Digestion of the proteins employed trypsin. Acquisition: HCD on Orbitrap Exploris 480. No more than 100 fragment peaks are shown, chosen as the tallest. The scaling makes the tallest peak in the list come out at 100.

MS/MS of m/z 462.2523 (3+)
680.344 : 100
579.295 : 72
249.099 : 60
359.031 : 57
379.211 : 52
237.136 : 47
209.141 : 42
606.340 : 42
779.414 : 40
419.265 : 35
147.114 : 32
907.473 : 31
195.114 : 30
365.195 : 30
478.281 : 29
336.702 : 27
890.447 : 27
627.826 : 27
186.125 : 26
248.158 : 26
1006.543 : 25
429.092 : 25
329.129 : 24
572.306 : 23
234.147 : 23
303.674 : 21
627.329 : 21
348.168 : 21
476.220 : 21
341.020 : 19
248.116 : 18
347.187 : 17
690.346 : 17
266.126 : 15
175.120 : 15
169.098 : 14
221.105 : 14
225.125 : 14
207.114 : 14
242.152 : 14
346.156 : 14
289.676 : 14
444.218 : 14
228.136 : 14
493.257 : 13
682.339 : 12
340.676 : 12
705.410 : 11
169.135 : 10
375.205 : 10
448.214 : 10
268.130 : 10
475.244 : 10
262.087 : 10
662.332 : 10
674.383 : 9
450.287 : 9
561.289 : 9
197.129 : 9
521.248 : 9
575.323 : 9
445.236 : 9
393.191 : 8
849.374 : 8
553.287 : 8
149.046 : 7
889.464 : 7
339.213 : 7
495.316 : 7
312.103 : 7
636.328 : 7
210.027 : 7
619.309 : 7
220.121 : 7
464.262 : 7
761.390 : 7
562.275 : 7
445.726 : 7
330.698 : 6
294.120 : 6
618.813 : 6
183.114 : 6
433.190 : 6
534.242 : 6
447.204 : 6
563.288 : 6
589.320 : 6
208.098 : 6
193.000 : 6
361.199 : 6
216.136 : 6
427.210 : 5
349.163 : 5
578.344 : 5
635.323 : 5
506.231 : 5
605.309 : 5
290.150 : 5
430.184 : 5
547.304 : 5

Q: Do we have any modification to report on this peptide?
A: Yes. Present: carbamidomethylation on C8 and carbamidomethylation on K9.

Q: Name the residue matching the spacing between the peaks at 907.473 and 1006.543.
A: The residue mass of valine (V) is 99.068, which matches the gap of 99.070.

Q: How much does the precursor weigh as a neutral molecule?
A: From (m/z − 1.00728) × 3 we get 1383.735 Da.

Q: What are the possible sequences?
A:
#1 IQHVQVTC[+57.0215]K[+57.0215]SK: good, 90%

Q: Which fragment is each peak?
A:
y1: 147.114
int. HV-CO: 209.141
y2-H2O: 216.136
b2-NH3: 225.125
int. VQ: 228.136
y2: 234.147
int. HV: 237.136
b2: 242.152
int. TC[+57.0215]: 262.087
int. QH: 266.126
y4(2+): 290.150
b5(2+): 303.674
y5(2+): 340.676
int. C[+57.0215]K[+57.0215]: 346.156
b3-H2O: 361.199
int. QHV: 365.195
b3: 379.211
y3: 419.265
int. C[+57.0215]K[+57.0215]S: 433.190
y7-H2O(2+): 445.236
y7-NH3(2+): 445.726
int. TC[+57.0215]K[+57.0215]: 447.204
a4: 450.287
int. HVQV: 464.262
b4: 478.281
int. QHVQ: 493.257
int. TC[+57.0215]K[+57.0215]S: 534.242
y4-H2O: 561.289
y9(2+): 572.306
a5: 578.344
y4: 579.295
b5-NH3: 589.320
b5: 606.340
y10-H2O(2+): 627.329
y10-NH3(2+): 627.826
y10(2+): 636.328
y5-H2O: 662.332
y5: 680.344
b6: 705.410
y6: 779.414
y7-H2O: 889.464
y7-NH3: 890.447
y7: 907.473
y8: 1006.543